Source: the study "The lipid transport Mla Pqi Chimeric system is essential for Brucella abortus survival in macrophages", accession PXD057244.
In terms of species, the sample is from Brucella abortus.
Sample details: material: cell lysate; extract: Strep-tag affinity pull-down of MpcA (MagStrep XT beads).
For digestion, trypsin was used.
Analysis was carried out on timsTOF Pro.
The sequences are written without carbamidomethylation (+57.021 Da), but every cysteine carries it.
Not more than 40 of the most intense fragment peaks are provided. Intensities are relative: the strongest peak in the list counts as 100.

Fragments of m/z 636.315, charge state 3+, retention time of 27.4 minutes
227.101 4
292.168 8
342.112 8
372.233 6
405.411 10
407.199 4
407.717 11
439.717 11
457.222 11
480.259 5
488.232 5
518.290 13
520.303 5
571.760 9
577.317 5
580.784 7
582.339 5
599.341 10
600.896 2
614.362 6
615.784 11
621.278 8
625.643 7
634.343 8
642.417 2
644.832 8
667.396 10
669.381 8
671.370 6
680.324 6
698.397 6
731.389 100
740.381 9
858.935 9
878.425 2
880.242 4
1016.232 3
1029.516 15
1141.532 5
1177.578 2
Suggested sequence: KELDIAETEM[+15.9949]PGLM[+15.9949]AAR (90%)
Theoretical neutral mass: 1905.9176 Da
Bonds covered: 5 of 16
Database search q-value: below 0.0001
Protein's organism: Brucella abortus
Neutral mass: 1905.923 Da
Stretches of unproven order: K1-I5, A6-E9, L13-R17
Fragment annotation:
y8-CH4SO(2+)	407.717
y8(2+)	439.717
y5	577.317
b5	599.341
y6	634.343
y7-CH4SO	667.396
y7	731.389
y8	878.425
b9	1029.516